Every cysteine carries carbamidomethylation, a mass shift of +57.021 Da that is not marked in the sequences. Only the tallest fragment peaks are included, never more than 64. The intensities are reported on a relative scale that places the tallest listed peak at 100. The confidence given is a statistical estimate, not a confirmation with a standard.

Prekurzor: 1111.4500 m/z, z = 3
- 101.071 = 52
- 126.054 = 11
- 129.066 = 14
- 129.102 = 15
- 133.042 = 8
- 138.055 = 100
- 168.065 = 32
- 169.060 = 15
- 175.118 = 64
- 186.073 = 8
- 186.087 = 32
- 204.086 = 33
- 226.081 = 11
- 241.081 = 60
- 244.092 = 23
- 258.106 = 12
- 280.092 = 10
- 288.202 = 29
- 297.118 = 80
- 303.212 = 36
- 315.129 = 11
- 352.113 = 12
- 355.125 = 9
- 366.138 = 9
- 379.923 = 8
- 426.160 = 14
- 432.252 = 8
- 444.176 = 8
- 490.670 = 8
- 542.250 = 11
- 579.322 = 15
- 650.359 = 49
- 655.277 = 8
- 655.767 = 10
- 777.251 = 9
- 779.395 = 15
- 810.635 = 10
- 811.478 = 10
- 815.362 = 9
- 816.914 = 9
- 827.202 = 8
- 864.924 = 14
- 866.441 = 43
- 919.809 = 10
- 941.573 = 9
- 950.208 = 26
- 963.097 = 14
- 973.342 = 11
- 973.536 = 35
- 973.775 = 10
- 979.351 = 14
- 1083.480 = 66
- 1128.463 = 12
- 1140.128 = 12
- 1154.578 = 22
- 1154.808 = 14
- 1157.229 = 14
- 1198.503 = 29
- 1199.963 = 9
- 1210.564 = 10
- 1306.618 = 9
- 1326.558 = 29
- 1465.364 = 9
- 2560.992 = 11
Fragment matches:
175.118  y1
303.212  y2
432.252  y3
579.322  y4
650.359  y5
779.395  y6
866.441  y7
1083.480  y9
542.250  y9(2+)
1198.503  y10
1326.558  y11
315.129  b3
444.176  b4
655.277  y11-NH3(2+)
169.060  b2-H2O
297.118  b3-H2O
426.160  b4-H2O
101.071  imm Q
133.042  imm C(cam)
Likeliest peptide: EGQEENETCSGGNENQELQDGCSEAFEKR via the M+1 peak, more likely than not; EGQEENETCSGGNEN[Deamidated]QELQDGCSEAFEKR, less likely; EGQEENETCSGGN[Deamidated]ENQELQDGCSEAFEKR, less likely; EGQEENETCSGGNENQ[Deamidated]ELQDGCSEAFEKR, less likely
Protein: Elongation factor-like GTPase 1 (EFL1, Q7Z2Z2)
Residues: 913-941
Protein's organism: Homo sapiens

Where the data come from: The sample was sourced from Homo sapiens. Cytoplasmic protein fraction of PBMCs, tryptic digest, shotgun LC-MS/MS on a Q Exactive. Experimental condition: material: peripheral blood mononuclear cells; treatment: inflammatory stimulation plus dexamethasone; extract: cytoplasmic proteins. Digestion: trypsin. Ion dissociation was performed by HCD.